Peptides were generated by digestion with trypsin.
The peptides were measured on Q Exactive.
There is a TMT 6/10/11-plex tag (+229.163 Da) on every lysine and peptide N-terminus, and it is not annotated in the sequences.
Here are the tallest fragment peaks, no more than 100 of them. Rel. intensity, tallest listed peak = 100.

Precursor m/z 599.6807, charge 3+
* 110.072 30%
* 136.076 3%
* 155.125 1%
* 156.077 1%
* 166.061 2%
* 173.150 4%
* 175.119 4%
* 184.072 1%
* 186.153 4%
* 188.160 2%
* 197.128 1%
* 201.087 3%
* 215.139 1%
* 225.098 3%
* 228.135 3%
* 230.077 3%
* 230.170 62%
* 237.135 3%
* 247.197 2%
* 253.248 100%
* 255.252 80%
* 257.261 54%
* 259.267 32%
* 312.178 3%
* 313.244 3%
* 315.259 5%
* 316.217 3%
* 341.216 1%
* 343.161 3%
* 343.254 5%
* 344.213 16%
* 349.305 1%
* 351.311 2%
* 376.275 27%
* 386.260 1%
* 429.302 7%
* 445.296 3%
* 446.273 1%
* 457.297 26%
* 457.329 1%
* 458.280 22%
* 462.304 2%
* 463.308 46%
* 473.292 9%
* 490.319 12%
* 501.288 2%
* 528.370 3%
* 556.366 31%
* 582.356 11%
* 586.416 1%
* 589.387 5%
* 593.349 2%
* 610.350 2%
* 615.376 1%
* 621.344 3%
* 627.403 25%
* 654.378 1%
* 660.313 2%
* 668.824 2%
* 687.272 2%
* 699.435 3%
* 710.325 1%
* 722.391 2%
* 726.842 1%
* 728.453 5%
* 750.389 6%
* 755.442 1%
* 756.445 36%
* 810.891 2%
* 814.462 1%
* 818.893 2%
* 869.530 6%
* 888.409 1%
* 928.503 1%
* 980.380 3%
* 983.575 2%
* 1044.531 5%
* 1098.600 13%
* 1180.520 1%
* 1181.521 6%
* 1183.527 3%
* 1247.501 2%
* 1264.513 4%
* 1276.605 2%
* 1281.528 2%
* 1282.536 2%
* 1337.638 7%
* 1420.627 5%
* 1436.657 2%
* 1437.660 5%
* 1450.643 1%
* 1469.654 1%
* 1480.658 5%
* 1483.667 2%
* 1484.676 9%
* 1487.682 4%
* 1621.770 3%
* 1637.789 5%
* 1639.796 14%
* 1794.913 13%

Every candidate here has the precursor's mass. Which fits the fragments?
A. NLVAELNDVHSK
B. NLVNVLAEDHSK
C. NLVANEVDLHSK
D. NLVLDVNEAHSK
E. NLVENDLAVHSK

A fits best.

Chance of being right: 0.99
Peaks accounted for:
y1+ +K: 376.28
y2+ +S: 463.31
y4+ +VH: 699.44
y5+ +D: 814.46
y6+ +N: 928.50
y9++ +AEL: 621.34
b1+ +N: 344.21
b2+ +L: 457.30
b3+ +V: 556.37
b4+ +A: 627.40
b5+ +E: 756.45
b6+ +L: 869.53
b7+ +N: 983.58
b8+ +D: 1098.60
y2-H2O+: 445.30
y3-H2O+: 582.36
y4-H2O++: 341.22
a1+: 316.22
a2+: 429.30
a3+: 528.37
a5+: 728.45
LND internal: 343.16
immonium H: 110.07
intact tag: 230.17